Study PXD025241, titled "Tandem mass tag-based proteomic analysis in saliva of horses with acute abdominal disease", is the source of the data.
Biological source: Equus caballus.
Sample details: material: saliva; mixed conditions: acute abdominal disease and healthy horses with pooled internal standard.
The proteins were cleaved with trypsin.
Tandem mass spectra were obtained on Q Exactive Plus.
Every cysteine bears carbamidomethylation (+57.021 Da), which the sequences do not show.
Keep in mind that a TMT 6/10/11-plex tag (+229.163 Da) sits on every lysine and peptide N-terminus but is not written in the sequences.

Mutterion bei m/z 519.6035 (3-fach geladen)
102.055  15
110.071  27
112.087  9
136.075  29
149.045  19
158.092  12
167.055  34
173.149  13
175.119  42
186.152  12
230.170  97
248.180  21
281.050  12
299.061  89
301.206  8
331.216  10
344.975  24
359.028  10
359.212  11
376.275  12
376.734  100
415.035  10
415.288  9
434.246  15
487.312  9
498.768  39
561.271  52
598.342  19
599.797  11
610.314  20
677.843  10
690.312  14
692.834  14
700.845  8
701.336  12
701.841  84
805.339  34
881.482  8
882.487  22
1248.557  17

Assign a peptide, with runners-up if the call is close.
* ESDEDGKYR (confidence 0.99)

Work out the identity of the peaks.
immonium E: 102.055
immonium R-NH3: 112.087
immonium Y: 136.075
y1-NH3: 158.092
y1: 175.119
tag ion: 230.170
a1: 331.216
b1: 359.212
y4^2: 376.734
y5^2: 434.246
y6^2: 498.768
b3: 561.271
y8^2: 599.797
b7^2: 610.314
b4: 690.312
b5: 805.339

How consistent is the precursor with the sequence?
Calc. m/z 519.6034, error +0.2 ppm.

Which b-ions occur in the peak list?
b1, b3, b4, b5 and b7.

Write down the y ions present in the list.
y1, y4, y5, y6 and y8.

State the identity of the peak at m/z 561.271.
m/z 561.271: b3, the first 3 residues (ESD), charge 1+.